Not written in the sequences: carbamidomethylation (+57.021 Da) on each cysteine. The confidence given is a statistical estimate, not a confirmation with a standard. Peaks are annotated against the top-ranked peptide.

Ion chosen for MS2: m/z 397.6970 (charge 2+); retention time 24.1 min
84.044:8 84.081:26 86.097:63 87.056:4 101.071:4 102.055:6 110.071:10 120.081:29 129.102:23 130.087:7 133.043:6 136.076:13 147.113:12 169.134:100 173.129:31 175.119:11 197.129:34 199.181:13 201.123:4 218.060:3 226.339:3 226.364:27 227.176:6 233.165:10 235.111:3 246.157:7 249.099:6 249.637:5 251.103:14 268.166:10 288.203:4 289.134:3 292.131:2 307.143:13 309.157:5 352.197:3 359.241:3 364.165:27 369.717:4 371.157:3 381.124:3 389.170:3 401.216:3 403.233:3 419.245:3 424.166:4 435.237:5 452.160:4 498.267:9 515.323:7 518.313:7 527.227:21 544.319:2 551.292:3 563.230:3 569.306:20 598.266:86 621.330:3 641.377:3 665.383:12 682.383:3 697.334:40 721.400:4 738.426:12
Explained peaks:
147.113 → y1 +K
307.143 → y2 +C
364.165 → y3 +G
527.227 → y4 +Y
598.266 → y5 +A
697.334 → y6 +V
197.129 → b2 +PV
268.166 → b3 +A
129.102 → y1-H2O
130.087 → y1-NH3
289.134 → y2-H2O
169.134 → a2
218.060 → internal GC
292.131 → internal AYG
381.124 → internal YGC
452.160 → internal AYGC
84.081 → immonium K-NH3
133.043 → immonium C(cam)
136.076 → immonium Y
Call: PVAYGCK - confident
Modified residues: only the fixed ones
Chemical formula: C35H55N9O10S
Error: +0.2 ppm
Intensity explained: 52%
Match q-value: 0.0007
Measured neutral mass: 793.379 Da
Cleavage: one end was not made by the enzyme
Order not shown by the fragments: none

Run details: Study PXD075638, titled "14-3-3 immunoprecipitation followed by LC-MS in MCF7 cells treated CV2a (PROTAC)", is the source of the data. Taxonomy: Homo sapiens. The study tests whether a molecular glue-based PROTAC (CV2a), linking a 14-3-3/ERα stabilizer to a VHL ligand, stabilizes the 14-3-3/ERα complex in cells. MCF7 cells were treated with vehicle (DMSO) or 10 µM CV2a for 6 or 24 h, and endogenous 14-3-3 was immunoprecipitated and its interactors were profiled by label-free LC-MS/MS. Sample details: strain: MCF7; material: cells; extract: pan-14-3-3 immunoprecipitation. The proteins had been digested by trypsin. The measurements used Orbitrap Exploris 480 as the mass spectrometer and HCD for fragmentation.